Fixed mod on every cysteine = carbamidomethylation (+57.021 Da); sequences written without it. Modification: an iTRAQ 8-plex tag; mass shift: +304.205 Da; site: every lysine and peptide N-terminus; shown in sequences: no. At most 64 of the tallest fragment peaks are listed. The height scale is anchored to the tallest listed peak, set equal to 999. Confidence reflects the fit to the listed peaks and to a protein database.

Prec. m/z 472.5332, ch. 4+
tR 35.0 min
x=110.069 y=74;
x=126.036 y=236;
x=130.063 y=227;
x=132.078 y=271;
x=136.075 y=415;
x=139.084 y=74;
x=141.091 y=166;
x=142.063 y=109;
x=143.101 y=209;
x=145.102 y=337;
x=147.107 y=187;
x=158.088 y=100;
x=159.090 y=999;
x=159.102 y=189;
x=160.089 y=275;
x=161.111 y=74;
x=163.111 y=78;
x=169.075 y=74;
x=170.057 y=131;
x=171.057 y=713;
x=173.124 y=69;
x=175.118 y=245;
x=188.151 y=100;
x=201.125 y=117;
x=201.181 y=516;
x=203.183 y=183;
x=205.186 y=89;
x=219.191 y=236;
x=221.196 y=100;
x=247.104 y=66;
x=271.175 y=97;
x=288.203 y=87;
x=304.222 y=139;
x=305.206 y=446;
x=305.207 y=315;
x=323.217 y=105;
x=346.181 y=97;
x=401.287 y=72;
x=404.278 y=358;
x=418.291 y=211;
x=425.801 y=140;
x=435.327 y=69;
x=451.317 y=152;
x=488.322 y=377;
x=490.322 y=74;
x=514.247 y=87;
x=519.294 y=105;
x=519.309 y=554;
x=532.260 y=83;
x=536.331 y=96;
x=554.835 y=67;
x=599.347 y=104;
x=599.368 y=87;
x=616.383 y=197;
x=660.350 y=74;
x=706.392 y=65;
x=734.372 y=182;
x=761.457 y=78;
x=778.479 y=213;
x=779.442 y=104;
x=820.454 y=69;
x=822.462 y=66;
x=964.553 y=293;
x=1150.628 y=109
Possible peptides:
* LKEEYQSLIR (prob. 99%)
PTMs: only the fixed ones
Chemical formula: C71[13C]14H143N21[15N]2O24
Monoisotopic mass: 1886.1087 Da
Mass error: -2.6 ppm
Intensity explained: 18%
Bonds covered: 9 of 9
Protein: Ubiquitin-fold modifier-conjugating enzyme 1 (Ufc1, Q9CR09)
Position in protein: 32-41
Taxon: Mus musculus
Observed mass: 1886.104 Da
Order not fixed by the main ion series: none
Explained peaks: 136.075 -> immonium Y | 175.118 -> y1 | 271.175 -> y2-NH3 | 288.203 -> y2 | 401.287 -> y3 | 418.291 -> b1 | 425.801 -> b2(2+) | 488.322 -> y4 | 490.322 -> b3(2+) | 554.835 -> b4(2+) | 599.347 -> y5-NH3 | 616.383 -> y5 | 779.442 -> y6

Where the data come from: Material from Mus musculus was analysed. The sample: material: cultured fibroblast cells; time: 24 h treatment; medium: DMEM with 10% fetal bovine serum; mixed in run: normal NIH-3T3 and Ras-transformed NIH-3T3 cells treated with vehicle (DMSO), geldanamycin, PU-H71 or pochoxime A. Cleavage enzyme: trypsin. The data come from TripleTOF 5600.